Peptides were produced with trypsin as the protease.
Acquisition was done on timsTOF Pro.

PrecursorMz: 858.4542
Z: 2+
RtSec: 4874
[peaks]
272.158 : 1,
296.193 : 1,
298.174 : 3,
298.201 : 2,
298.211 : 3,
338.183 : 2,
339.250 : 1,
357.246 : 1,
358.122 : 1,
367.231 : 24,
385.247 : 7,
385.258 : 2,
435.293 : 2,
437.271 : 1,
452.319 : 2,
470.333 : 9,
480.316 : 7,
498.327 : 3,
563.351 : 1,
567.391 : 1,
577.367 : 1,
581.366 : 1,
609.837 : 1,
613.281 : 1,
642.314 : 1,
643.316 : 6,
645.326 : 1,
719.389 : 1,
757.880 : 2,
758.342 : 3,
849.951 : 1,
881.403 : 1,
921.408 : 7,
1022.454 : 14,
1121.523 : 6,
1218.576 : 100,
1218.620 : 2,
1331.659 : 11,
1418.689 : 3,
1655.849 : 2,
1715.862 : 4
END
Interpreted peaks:
y2 338.183
y5 643.316
y6 758.342
y7 921.408
y8 1022.454
y9 1121.523
y10 1218.576
y11 1331.659
y12 1418.689
b3 298.211
b4 385.247
b5 498.327
y13-NH3^2+ 757.880
b4-H2O 367.231
b5-H2O 480.316
b6-H2O 577.367
a4 357.246
a5 470.333
internal-SLP 298.174
Matches:
1. ALLSLPVTYDYAAYR (high, 99%)
Formula: C81H122N18O23
Monoisotopic mass: 1714.8930 Da
Residues the ladder does not order: A1-L3, Y11-A13, Y14-R15